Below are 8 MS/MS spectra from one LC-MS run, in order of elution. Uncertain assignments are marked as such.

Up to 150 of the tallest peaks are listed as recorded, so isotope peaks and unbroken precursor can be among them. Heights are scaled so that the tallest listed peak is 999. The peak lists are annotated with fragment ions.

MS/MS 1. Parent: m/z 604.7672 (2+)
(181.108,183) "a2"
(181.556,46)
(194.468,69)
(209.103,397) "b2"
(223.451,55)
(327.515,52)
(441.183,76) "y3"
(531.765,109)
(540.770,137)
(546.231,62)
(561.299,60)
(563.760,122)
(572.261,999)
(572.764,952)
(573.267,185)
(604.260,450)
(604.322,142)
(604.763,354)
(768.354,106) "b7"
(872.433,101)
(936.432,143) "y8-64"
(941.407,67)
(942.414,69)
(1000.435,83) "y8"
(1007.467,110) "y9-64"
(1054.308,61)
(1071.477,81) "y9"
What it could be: {"HATETLDM[+15.9949]M[+15.9949]K": 0.90}
Source protein: Transcriptional regulator, putative (CT0903, Q8KDZ1); Order not fixed by the main ion series: T3-D7, M8-K10

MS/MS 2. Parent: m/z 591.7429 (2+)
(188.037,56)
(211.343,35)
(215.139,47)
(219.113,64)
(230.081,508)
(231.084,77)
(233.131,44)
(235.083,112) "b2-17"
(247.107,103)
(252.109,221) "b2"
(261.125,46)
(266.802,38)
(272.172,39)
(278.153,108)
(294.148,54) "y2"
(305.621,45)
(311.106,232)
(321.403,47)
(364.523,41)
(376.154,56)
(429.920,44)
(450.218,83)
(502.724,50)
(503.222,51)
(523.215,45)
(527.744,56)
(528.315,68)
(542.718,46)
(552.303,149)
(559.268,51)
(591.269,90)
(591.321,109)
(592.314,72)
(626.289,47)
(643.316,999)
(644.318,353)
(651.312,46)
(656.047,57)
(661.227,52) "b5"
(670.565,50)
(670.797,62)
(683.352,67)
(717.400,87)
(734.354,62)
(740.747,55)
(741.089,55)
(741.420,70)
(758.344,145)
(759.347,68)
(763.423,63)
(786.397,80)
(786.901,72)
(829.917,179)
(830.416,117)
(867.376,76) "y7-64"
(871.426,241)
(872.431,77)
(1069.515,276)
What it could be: {"NHMM[+15.9949]MIDM[+15.9949]K": 0.20, "NHM[+15.9949]MMIDM[+15.9949]K": 0.20, "NHM[+15.9949]M[+15.9949]MIDMK": 0.15, "NHMM[+15.9949]M[+15.9949]IDMK": 0.10}
The fragments leave the site open.

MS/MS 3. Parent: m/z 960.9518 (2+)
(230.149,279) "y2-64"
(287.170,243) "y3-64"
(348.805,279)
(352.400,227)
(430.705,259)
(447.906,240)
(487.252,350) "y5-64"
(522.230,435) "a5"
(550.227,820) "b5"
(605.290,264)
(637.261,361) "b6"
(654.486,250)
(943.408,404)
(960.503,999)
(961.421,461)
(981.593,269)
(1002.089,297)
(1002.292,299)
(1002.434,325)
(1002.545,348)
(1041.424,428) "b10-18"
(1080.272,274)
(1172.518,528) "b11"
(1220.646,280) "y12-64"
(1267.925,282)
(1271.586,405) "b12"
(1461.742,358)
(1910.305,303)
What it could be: {"[-17.0265]-QSDVHSGTYTIVVAEGM[+15.9949]K": 0.60}

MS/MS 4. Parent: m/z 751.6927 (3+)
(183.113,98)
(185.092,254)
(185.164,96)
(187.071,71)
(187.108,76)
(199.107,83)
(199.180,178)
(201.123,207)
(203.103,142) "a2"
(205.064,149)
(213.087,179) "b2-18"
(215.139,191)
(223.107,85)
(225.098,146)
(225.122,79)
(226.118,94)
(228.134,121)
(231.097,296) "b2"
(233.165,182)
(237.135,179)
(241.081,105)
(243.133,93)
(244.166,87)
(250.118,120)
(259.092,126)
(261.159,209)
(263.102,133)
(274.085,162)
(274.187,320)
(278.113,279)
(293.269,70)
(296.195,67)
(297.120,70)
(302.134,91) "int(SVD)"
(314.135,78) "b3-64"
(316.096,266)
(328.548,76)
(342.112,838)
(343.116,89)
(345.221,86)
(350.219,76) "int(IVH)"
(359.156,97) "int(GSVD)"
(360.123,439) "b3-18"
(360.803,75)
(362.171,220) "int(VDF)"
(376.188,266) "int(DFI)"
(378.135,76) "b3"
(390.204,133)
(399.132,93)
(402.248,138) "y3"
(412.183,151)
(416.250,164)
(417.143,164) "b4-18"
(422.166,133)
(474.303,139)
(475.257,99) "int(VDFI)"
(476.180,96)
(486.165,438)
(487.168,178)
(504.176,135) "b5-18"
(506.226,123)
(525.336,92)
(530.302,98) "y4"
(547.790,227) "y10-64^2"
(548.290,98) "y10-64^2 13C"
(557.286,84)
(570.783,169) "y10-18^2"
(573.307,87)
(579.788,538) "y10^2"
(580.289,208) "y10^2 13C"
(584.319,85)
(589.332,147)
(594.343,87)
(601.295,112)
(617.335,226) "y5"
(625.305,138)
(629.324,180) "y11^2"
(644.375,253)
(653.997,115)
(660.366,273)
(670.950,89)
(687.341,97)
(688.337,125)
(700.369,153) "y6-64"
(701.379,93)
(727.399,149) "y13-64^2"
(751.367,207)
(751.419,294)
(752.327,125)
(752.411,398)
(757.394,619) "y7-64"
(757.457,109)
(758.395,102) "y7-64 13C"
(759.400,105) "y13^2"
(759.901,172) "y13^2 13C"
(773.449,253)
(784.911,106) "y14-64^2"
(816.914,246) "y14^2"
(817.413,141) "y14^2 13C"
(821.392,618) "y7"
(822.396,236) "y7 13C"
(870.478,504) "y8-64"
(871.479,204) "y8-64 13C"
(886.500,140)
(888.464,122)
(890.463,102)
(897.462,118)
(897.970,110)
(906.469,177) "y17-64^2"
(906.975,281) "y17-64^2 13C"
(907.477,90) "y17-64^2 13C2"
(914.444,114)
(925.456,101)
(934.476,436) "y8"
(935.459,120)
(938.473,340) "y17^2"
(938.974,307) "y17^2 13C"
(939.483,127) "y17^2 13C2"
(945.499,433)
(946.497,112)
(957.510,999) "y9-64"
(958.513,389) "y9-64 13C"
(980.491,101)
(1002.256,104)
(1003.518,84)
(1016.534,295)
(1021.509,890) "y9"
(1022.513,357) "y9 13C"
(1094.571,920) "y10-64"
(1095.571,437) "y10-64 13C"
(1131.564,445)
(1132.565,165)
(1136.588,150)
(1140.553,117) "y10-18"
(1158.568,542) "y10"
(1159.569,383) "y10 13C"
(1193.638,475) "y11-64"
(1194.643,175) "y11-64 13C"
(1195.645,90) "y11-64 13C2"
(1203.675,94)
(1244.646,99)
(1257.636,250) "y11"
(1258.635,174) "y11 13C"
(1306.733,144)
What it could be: {"ETM[+15.9949]GSVDFIVHSIGM[+15.9949]SQNIR": 0.99}
Source protein: Enoyl-[acyl-carrier-protein] reductase [NADH] (fabI, Q8KFH6); Order not fixed by the main ion series: E1-T2, G4-V6, F8-I9, G14-M15, N18-R20

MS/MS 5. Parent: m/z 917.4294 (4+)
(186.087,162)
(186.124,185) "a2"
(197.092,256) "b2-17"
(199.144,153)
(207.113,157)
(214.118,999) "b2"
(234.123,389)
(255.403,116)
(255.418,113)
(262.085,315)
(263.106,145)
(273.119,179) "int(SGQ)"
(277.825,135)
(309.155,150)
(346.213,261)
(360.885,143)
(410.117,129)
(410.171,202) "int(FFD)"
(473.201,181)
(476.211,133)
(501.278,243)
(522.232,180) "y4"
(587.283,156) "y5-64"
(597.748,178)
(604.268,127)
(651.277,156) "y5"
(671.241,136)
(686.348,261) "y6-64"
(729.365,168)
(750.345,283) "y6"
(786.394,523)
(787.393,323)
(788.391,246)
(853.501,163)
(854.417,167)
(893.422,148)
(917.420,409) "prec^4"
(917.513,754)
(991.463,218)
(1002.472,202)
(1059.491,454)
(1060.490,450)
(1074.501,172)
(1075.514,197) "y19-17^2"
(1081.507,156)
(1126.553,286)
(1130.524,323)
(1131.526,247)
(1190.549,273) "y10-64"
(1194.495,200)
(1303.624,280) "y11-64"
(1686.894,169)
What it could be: {"VNFSGQFFDAHSYGVDKETGIIDM[+15.9949]NKVEEM[+15.9949]AR": 0.60}
Another precursor seems to contribute: NM[+15.9949]ITGAAQM[+15.9949]DGAILVVAGTDGPMPQTR (3+), giving b2 262.085, y4 501.278, y7 786.394, y9 1002.472, y10 1059.491, y11 1130.524

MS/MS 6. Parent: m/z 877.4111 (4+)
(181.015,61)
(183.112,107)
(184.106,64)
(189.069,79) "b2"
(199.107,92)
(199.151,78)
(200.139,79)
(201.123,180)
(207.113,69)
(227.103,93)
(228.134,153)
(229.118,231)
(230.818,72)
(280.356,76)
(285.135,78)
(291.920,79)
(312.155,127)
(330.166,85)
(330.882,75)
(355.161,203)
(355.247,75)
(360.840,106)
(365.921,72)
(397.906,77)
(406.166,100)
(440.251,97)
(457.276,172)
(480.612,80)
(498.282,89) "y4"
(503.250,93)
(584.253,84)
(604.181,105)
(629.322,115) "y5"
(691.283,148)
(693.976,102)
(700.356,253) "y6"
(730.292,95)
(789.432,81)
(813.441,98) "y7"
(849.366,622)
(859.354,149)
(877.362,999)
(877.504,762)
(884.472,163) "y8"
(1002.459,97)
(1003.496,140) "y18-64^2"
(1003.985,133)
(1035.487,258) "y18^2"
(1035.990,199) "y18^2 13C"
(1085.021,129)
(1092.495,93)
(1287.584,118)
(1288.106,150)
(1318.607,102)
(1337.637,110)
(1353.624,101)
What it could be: {"GMLNPEQVEEFYPELRDPDM[+15.9949]ESAIAMVHSR": 0.60}

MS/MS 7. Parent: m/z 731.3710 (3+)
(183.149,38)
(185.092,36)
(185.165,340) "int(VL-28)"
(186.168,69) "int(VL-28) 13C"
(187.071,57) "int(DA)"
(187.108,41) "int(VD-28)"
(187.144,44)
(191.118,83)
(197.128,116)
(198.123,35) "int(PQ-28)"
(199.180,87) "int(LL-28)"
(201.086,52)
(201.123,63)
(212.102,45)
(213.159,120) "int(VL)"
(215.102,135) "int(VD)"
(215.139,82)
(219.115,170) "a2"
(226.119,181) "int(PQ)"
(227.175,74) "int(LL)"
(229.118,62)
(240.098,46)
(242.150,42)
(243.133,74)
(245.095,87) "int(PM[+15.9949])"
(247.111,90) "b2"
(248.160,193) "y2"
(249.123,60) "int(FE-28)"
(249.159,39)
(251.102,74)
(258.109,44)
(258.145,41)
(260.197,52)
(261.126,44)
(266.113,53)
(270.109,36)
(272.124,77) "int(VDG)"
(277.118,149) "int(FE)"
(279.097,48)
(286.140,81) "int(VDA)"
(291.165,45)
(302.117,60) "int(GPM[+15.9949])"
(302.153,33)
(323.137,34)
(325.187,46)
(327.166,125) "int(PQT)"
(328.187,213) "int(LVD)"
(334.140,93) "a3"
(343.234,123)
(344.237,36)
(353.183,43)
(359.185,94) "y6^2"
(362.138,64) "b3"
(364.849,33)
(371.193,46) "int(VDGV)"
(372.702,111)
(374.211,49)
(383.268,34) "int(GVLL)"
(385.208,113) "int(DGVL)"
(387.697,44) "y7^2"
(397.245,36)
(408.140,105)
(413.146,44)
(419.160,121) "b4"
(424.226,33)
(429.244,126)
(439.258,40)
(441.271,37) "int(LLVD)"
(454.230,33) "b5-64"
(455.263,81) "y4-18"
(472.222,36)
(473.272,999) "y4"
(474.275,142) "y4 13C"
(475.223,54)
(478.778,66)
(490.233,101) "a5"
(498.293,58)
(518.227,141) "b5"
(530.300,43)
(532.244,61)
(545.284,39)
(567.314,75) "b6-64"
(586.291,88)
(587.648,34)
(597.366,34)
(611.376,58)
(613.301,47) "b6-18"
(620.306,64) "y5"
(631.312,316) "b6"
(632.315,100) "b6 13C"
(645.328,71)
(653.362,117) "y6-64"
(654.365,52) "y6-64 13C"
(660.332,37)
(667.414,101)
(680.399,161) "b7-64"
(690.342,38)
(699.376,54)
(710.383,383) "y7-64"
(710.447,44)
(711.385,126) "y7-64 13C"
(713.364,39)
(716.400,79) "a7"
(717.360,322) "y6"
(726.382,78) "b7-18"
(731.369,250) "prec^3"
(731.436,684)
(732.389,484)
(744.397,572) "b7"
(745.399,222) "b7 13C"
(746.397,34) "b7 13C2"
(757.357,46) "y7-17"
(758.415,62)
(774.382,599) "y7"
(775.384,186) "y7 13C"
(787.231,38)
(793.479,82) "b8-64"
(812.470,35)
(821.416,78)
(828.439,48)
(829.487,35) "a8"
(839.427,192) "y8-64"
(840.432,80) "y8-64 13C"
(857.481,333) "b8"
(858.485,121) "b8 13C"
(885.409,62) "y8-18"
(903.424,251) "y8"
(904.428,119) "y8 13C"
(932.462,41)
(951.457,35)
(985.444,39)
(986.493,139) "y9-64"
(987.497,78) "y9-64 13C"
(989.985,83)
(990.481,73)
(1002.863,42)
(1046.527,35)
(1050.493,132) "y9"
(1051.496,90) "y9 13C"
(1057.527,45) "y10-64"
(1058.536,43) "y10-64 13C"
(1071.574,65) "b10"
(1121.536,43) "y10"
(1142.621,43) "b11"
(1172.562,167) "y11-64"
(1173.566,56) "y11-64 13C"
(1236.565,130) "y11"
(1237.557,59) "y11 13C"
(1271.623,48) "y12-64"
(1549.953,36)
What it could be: {"M[+15.9949]VDGVLLLVDAFEGPM[+15.9949]PQTK": 0.99}
Source protein: Large ribosomal subunit assembly factor BipA (typA, Q8KCJ5); Order not fixed by the main ion series: M1-V2, P17-Q18, T19-K20

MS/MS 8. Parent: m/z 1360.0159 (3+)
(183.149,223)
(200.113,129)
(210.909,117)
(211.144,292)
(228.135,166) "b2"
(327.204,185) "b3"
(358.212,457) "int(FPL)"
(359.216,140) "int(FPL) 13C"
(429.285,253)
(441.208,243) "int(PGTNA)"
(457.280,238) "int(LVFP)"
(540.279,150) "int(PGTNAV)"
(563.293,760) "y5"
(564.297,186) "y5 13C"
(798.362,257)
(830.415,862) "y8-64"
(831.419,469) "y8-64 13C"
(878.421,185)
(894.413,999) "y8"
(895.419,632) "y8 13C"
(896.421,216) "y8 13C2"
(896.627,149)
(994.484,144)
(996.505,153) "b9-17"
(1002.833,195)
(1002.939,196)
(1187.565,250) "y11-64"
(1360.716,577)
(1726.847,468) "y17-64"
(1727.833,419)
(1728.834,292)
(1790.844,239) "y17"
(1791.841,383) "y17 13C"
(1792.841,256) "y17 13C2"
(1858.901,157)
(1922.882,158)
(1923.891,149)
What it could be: {"NLVQENTLTVNDLVFPLFVMPGTNAVEEVPSM[+15.9949]PGSFR": 0.60}

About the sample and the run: The biological source of the sample is Chlorobaculum tepidum TLS. Label-free proteomics of the green sulfur bacterium Chlorobaculum tepidum at different metabolic states: sulfur production (10 h), start (20 h) and end (40 h) of sulfur consumption after incubation. Whole cell lysates and purified extracellular sulfur globules were analysed. Proteolysis was carried out with trypsin. Fragmentation | HCD.